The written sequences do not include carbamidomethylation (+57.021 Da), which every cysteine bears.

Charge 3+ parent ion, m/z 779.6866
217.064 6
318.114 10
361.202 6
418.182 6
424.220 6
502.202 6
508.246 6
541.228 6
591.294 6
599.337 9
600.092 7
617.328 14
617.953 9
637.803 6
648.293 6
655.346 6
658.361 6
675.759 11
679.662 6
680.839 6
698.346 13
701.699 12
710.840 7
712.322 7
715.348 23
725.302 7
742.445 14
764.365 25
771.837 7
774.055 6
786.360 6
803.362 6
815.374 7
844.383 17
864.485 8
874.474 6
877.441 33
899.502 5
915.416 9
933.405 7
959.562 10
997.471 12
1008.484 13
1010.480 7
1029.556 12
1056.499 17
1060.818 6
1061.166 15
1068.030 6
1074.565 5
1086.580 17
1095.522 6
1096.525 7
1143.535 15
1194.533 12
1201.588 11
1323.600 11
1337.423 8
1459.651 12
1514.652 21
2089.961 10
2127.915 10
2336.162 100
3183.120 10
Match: RDESIYLMGEEVAEYNGAYK
Est. probability: 90%
Mods: none
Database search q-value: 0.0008
Organism: Flavobacterium johnsoniae
Residues the ladder does not order: R1-Y6, G9-E10, Y15-K20
Ions assigned: 877.441: b7 | 764.365: b6 | 715.348: y6 | 844.383: y7 | 1143.535: y10 | 1008.484: b8 | 1194.533: b10 | 997.471: y9-NH3 | 1323.600: b11 | 318.114: MGE internal | 915.416: y8 | 803.362: b14-NH3++

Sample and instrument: The sample was taken from Flavobacterium johnsoniae. Enzyme used for proteolysis: trypsin. The mass spectrometer was timsTOF Pro.